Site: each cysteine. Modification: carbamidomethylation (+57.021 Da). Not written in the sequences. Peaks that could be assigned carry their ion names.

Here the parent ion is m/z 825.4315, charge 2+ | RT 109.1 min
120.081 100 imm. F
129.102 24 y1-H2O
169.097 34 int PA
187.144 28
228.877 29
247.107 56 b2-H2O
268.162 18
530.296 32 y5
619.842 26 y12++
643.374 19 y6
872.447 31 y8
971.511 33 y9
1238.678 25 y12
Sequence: YTFPAVVNDLPQTGK
Estimated confidence: 90%
Other candidates: none close
PTMs: none | Formula: C76H116N18O23 | Calculated monoisotopic mass: 1648.8461 Da | Share of listed intensity explained: 83% | Protein's organism: Caenorhabditis elegans | Neutral mass: 1648.848 Da | Residues whose order the peaks leave open: Y1-F3, P4-V6, N8-D9, P11-K15

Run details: The analysed material came from Caenorhabditis elegans. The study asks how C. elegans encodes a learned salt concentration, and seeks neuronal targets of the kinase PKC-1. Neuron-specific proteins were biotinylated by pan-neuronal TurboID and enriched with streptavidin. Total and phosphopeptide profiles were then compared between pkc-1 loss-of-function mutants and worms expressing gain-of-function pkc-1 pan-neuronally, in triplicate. The sample: material: whole animals, neuronal proteins labelled by TurboID; genotype: pan-neuronal pkc-1(A160E) gain of function; pan-neuronal TurboID; time: young adult; extract: streptavidin-enriched proteins, total peptides. Protein cleavage by trypsin. Fragment spectra were generated by HCD and measured on Q Exactive HF.